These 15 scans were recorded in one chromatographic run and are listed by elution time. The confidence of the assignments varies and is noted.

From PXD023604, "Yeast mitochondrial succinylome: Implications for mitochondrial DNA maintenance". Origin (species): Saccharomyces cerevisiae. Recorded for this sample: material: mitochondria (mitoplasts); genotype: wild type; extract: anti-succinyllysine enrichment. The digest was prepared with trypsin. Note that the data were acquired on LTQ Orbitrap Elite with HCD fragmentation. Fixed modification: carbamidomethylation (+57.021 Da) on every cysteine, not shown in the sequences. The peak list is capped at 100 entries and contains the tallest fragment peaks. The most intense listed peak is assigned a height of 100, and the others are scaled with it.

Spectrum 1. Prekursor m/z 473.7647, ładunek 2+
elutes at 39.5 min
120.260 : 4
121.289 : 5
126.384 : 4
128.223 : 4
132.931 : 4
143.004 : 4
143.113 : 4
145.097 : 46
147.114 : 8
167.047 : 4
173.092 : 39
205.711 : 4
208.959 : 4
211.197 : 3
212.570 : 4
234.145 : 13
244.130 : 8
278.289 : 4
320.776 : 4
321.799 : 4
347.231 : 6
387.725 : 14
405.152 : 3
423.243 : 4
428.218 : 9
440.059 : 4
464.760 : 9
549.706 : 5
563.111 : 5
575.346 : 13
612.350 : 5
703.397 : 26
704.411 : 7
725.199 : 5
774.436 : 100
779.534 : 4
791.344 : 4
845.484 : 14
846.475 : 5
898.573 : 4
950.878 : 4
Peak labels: 145.097 [a(2)], 147.114 [y(1)], 173.092 [b(2)], 234.145 [y(2)], 244.130 [b(3)], 347.231 [y(3)], 387.725 [y(6)^2+], 423.243 [y(7)^2+], 428.218 [int. AQK(+100.02)], 464.760 [precursor-H2O^2+], 575.346 [y(4)], 703.397 [y(5)], 774.436 [y(6)], 845.484 [y(7)]
Top candidate: TAAQK(+100.02)ISK
Assignment confidence: 99%
Precursor error: +1.8 ppm | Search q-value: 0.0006 | Taxon: Saccharomyces cerevisiae

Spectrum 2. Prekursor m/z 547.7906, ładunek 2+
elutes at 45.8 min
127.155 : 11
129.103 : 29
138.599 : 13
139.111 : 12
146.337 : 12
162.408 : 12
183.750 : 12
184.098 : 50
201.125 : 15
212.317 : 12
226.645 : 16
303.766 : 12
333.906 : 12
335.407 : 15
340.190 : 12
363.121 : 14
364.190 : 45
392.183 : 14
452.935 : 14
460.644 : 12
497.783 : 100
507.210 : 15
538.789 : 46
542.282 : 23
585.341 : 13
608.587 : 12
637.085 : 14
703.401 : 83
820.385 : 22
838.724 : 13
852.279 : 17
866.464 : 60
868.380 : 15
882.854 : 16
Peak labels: 129.103 [y(1)-H2O], 201.125 [a(1)], 364.190 [a(2)], 392.183 [b(2)], 507.210 [b(3)], 538.789 [precursor-H2O^2+], 703.401 [y(6)], 866.464 [y(7)]
Top candidate: K(+100.02)YDEALKK
Assignment confidence: 98%
Precursor error: +1.0 ppm | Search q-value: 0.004 | Taxon: Saccharomyces cerevisiae

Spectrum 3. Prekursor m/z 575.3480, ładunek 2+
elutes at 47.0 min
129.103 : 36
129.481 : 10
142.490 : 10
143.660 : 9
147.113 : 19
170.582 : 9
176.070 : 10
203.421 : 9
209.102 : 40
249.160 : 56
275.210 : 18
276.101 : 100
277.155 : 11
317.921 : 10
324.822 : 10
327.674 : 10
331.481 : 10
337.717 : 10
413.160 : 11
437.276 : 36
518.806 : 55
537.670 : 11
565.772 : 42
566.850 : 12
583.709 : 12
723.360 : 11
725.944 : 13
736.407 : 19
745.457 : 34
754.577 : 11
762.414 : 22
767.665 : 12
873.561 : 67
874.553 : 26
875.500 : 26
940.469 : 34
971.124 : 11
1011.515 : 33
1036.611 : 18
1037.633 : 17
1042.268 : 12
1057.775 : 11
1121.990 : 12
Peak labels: 129.103 [y(1)-H2O], 147.113 [y(1)], 249.160 [a(2)], 275.210 [y(2)], 277.155 [b(2)], 437.276 [y(7)^2+], 518.806 [y(8)^2+], 745.457 [y(6)], 762.414 [b(6)], 873.561 [y(7)], 875.500 [b(7)], 1036.611 [y(8)]
Top candidate: LYKDEIIKK
Assignment confidence: 98%
Precursor error: +0.8 ppm | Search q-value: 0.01 | Taxon: Saccharomyces cerevisiae

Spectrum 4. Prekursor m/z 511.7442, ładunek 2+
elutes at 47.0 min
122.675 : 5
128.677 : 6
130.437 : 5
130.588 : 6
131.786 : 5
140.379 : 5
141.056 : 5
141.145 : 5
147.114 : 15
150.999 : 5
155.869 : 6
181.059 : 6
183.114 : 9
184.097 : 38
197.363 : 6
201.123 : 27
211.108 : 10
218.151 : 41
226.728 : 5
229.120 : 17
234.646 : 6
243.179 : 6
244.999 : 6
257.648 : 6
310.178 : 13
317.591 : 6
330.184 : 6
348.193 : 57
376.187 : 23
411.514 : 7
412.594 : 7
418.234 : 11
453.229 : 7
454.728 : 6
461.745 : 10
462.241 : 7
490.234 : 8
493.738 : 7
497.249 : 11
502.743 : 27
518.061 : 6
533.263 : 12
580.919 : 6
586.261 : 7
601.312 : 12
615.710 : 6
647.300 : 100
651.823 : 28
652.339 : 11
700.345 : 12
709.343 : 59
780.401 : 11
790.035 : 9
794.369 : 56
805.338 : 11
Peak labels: 147.114 [y(1)], 201.123 [a(1)], 218.151 [y(2)], 348.193 [a(2)], 376.187 [b(2)], 418.234 [y(4)], 462.241 [a(3)], 490.234 [b(3)], 502.743 [precursor-H2O^2+], 533.263 [y(5)], 647.300 [y(6)], 794.369 [y(7)], 805.338 [b(6)]
Top candidate: K(+100.02)FNDAEAK
Assignment confidence: 99%
Precursor error: +2.2 ppm | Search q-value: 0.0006 | Taxon: Saccharomyces cerevisiae

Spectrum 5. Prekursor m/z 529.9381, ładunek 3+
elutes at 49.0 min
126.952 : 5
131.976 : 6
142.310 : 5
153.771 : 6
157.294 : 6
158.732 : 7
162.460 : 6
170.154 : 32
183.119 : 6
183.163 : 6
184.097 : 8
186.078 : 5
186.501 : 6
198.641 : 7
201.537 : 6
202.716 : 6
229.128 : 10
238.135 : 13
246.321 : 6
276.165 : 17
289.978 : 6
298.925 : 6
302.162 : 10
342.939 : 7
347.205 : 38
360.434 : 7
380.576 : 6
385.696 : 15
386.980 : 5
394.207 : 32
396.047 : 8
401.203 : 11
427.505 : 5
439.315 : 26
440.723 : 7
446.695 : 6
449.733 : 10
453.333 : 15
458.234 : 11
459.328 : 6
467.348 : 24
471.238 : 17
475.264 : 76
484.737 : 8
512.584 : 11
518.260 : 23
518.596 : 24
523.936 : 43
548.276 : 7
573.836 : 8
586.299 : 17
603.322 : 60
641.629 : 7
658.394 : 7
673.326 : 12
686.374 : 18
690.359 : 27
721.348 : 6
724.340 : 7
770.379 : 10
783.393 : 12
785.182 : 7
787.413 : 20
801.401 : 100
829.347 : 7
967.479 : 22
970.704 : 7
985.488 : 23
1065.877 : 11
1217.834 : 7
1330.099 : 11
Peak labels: 229.128 [y(4)-H2O^2+], 238.135 [y(4)^2+], 276.165 [y(2)], 302.162 [y(5)^2+], 347.205 [y(3)], 385.696 [y(7)-NH3^2+], 394.207 [y(7)^2+], 401.203 [b(6)^2+], 440.723 [b(7)-H2O^2+], 449.733 [b(7)^2+], 458.234 [y(4)-NH3], 475.264 [y(4)], 484.737 [b(8)-NH3^2+], 523.936 [precursor-H2O^3+], 548.276 [b(9)-H2O^2+], 586.299 [y(5)-NH3], 603.322 [y(5)], 673.326 [y(6)-NH3], 686.374 [b(5)], 690.359 [y(6)], 721.348 [y(12)-H2O^2+], 770.379 [y(7)-NH3], 783.393 [b(6)-H2O], 787.413 [y(7)], 801.401 [b(6)], 967.479 [b(8)-H2O], 985.488 [b(8)]
Top candidate: KLTK(+100.02)DDPSQQATR
Assignment confidence: 55%
Alternative assignments: K(+100.02)LTKDDPSQQATR (prob. 40%)
These differ only in where the modification sits.

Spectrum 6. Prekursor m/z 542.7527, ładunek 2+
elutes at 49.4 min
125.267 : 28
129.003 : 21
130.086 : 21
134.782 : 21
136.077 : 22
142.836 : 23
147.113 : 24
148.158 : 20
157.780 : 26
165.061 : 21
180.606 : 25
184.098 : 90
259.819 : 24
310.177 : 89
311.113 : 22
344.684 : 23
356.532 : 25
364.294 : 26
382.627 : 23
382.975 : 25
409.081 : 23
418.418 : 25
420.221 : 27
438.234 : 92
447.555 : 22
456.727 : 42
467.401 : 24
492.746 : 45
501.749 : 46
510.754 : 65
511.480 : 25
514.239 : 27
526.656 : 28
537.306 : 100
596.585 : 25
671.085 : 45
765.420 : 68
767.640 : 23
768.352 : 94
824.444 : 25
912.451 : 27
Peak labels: 130.086 [y(1)-NH3], 136.077 [imm Y], 147.113 [y(1)], 310.177 [y(2)], 438.234 [y(3)], 456.727 [y(6)^2+], 510.754 [precursor-CH4SO^2+], 514.239 [y(7)^2+], 537.306 [y(4)], 765.420 [y(5)], 912.451 [y(6)]
Top candidate: GDM(+15.99)K(+100.02)VQYK
Assignment confidence: 99%
Precursor error: +0.2 ppm | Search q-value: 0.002 | Taxon: Saccharomyces cerevisiae

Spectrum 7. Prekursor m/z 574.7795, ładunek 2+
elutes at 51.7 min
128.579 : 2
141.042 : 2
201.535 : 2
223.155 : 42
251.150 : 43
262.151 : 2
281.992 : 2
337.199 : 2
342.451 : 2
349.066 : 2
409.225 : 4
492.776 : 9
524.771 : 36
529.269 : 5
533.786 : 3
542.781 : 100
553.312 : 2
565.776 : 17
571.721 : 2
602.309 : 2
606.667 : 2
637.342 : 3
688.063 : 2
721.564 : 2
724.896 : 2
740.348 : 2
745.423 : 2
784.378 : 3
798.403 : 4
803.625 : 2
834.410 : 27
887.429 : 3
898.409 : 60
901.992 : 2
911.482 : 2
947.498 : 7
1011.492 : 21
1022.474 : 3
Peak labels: 223.155 [a(2)], 251.150 [b(2)], 262.151 [y(2)], 337.199 [a(3)], 409.225 [y(3)], 542.781 [precursor-CH4SO^2+], 565.776 [precursor-H2O^2+], 637.342 [y(4)], 740.348 [b(5)], 784.378 [y(5)], 834.410 [y(6)-CH4SO], 887.429 [b(6)], 898.409 [y(6)], 947.498 [y(7)-CH4SO], 1011.492 [y(7)]
Top candidate: HINM(+15.99)K(+100.02)FSR
Assignment confidence: 99%
Precursor error: +0.0 ppm | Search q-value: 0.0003 | Taxon: Saccharomyces cerevisiae

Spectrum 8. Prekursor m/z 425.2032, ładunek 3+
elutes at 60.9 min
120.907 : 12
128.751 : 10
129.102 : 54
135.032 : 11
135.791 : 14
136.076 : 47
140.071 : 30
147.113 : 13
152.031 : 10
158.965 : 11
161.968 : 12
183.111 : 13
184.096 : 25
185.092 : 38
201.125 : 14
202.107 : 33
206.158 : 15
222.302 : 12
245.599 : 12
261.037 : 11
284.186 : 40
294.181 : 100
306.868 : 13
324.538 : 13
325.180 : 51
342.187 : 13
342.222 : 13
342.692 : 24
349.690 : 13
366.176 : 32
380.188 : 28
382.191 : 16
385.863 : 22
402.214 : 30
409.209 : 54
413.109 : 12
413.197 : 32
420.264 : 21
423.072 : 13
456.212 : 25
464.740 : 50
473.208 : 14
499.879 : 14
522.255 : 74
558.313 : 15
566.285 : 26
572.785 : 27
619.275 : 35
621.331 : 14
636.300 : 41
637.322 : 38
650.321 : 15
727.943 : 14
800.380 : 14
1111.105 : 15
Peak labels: 129.102 [y(1)-H2O], 136.076 [imm Y], 147.113 [y(1)], 294.181 [y(2)], 382.191 [y(8)^3+], 409.209 [y(3)], 456.212 [b(4)-H2O], 464.740 [y(6)^2+], 522.255 [y(7)^2+], 572.785 [y(8)^2+], 619.275 [b(5)-H2O], 637.322 [y(4)], 800.380 [y(5)]
Top candidate: ETDKYK(+100.02)DFK
Assignment confidence: 99%
Precursor error: +0.3 ppm | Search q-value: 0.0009 | Taxon: Saccharomyces cerevisiae

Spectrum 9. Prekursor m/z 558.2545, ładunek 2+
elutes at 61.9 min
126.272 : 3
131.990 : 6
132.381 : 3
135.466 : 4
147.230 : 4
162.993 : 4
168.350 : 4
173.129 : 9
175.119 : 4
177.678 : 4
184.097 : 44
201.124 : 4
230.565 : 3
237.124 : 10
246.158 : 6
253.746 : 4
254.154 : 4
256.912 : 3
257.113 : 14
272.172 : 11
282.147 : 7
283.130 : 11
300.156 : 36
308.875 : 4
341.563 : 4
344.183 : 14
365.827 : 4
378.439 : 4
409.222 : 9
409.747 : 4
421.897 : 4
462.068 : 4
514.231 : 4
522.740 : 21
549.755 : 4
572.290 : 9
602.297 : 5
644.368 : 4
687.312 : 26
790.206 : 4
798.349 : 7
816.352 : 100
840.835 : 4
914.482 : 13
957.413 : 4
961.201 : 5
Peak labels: 175.119 [y(1)], 246.158 [y(2)], 282.147 [b(2)-H2O], 283.130 [b(2)-NH3], 300.156 [b(2)], 409.222 [y(3)], 514.231 [y(7)-NH3^2+], 522.740 [y(7)^2+], 572.290 [y(4)], 687.312 [y(5)], 798.349 [y(6)-H2O], 816.352 [y(6)]
Top candidate: AK(+100.02)EDYYAR
Assignment confidence: 99%
Precursor error: +1.2 ppm | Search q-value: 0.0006 | Taxon: Saccharomyces cerevisiae

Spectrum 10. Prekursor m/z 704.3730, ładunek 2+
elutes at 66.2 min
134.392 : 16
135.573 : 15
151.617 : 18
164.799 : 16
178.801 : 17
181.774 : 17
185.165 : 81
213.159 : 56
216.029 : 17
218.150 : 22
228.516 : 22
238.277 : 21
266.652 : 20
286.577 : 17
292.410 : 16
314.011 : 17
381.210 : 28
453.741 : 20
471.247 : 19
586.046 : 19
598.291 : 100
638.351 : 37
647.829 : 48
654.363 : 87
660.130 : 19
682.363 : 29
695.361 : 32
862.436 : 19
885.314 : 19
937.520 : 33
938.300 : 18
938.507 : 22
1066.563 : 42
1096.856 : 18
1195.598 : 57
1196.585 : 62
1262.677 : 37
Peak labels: 185.165 [a(2)], 213.159 [b(2)], 218.150 [y(2)], 381.210 [y(3)], 471.247 [b(4)], 598.291 [y(9)^2+], 638.351 [y(5)], 647.829 [y(10)^2+], 695.361 [precursor-H2O^2+], 1195.598 [y(9)]
Top candidate: LVEEAK(+100.02)KEYAK
Assignment confidence: 95%
Precursor error: +1.5 ppm | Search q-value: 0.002 | Taxon: Saccharomyces cerevisiae

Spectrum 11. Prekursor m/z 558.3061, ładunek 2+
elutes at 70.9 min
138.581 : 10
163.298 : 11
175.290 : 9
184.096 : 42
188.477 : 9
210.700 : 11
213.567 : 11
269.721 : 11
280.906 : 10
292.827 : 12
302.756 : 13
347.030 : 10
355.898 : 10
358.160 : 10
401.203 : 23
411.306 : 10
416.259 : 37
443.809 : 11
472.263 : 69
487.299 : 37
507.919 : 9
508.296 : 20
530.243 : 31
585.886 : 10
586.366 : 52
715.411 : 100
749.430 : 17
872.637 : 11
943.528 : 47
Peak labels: 358.160 [int. K(+100.02)E], 401.203 [b(3)], 416.259 [y(4)], 472.263 [y(8)^2+], 487.299 [y(5)], 530.243 [b(4)], 586.366 [y(6)], 715.411 [y(7)], 943.528 [y(8)]
Top candidate: TAK(+100.02)EVAGAIR
Assignment confidence: 99%
Precursor error: -0.5 ppm | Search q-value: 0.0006 | Taxon: Saccharomyces cerevisiae

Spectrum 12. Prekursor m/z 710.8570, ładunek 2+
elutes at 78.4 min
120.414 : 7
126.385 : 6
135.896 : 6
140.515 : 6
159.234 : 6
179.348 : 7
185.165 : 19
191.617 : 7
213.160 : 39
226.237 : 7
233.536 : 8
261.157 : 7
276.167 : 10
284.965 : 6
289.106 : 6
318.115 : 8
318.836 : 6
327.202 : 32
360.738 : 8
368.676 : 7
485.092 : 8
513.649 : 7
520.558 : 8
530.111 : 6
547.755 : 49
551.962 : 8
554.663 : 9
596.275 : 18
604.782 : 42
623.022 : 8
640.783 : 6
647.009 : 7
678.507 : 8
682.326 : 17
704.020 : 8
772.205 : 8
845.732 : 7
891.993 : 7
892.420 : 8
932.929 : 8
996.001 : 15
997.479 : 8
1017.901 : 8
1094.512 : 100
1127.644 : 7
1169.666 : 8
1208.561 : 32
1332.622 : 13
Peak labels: 185.165 [a(2)], 213.160 [b(2)], 276.167 [y(2)], 327.202 [b(3)], 547.755 [y(8)^2+], 596.275 [y(9)-NH3^2+], 604.782 [y(9)^2+], 682.326 [y(5)], 892.420 [y(6)-H2O], 1094.512 [y(8)], 1208.561 [y(9)]
Top candidate: VLNPSK(+100.02)YQDTR
Assignment confidence: 90%
Precursor error: +0.0 ppm | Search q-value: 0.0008 | Taxon: Saccharomyces cerevisiae

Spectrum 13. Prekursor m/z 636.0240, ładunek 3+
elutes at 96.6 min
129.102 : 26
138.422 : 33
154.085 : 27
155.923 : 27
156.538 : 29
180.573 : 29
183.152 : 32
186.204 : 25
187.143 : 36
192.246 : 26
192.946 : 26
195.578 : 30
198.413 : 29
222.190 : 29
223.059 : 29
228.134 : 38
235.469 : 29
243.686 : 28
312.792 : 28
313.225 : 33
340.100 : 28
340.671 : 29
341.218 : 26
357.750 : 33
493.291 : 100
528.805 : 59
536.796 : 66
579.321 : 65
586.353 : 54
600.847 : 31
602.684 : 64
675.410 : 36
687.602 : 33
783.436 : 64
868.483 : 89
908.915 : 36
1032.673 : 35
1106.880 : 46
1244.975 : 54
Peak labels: 228.134 [b(3)], 313.225 [a(4)], 341.218 [b(4)], 536.796 [y(9)^2+], 579.321 [y(15)^3+], 600.847 [y(10)^2+], 783.436 [y(13)^2+], 868.483 [y(15)^2+]
Top candidate: VAGIEHVKPPGFIK(+100.02)TGR
Assignment confidence: 90%
Precursor error: +1.5 ppm | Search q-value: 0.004 | Taxon: Saccharomyces cerevisiae

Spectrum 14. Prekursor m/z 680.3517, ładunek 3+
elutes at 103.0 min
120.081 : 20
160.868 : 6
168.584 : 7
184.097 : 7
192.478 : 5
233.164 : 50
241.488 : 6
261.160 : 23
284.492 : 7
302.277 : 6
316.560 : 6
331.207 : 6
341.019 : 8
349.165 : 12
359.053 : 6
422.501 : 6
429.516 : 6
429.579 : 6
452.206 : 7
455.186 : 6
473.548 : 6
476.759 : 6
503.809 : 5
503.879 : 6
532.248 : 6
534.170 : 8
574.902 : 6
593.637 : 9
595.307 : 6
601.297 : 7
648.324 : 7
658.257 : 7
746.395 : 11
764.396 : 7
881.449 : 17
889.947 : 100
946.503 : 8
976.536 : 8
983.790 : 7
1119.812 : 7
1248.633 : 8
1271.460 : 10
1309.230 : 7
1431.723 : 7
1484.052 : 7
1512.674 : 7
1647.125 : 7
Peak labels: 120.081 [imm F], 233.164 [a(2)], 261.160 [b(2)], 349.165 [int. PNH], 455.186 [int. PGGQD], 532.248 [b(10)^2+], 593.637 [y(16)^3+], 764.396 [y(6)], 889.947 [y(16)^2+], 946.503 [y(17)^2+], 976.536 [y(8)]
Top candidate: FLPNHPGGQDVIKFNAGK(+100.02)
Assignment confidence: 50%
Alternative assignments: FLPNHPGGQDVIK(+100.02)FNAGK (prob. 10%)
These differ only in where the modification sits.

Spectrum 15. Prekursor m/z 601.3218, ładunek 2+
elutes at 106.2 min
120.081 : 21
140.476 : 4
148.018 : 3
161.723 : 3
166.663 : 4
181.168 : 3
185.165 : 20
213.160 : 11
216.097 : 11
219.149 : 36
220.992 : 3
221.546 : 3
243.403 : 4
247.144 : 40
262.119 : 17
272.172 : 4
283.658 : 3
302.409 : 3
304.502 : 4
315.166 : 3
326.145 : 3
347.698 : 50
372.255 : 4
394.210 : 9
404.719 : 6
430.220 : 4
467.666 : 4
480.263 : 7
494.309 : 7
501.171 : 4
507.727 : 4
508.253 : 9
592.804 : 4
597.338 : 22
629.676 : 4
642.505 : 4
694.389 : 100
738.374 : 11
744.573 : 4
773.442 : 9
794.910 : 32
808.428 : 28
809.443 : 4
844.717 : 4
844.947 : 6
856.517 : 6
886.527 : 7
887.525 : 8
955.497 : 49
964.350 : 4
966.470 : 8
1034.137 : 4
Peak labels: 120.081 [imm F], 219.149 [a(2)], 247.144 [b(2)], 262.119 [int. FN], 272.172 [y(2)], 347.698 [y(5)^2+], 394.210 [b(3)], 404.719 [y(6)^2+], 480.263 [a(4)], 508.253 [b(4)], 592.804 [precursor-NH3^2+], 597.338 [y(4)], 694.389 [y(5)], 808.428 [y(6)], 955.497 [y(7)]
Top candidate: FVFNPPK(+100.02)PR
Assignment confidence: 99%
Precursor error: -0.1 ppm | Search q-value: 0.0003 | Taxon: Saccharomyces cerevisiae